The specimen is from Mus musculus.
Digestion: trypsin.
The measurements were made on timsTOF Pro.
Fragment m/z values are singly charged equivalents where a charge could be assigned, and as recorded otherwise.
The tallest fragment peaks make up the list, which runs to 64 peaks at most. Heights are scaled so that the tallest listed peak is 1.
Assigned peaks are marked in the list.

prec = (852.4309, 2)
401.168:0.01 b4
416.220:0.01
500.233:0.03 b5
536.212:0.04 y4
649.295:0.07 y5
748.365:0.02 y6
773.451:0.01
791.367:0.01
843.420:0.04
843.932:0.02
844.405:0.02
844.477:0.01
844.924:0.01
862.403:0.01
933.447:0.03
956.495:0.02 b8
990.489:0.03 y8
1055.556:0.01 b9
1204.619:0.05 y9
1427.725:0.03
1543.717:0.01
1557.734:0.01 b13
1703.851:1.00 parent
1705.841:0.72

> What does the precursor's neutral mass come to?
(m/z − 1.00728) × 2 = 1702.847 Da.

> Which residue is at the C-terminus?
Residue: lysine (K).

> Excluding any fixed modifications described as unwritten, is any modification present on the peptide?
Yes, list hydroxyisobutyrylation on K6 and carbamidomethylation on C13.

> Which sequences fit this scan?
* TPSDVK(hib)ELVLDNC(cam)K (0.90)

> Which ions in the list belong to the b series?
b4, b5, b8, b9 and b13.

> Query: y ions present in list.
y4, y5, y6, y8 and y9.

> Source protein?
Acidic leucine-rich nuclear phosphoprotein 32 family member A (Anp32a, O35381), residues 15 to 28.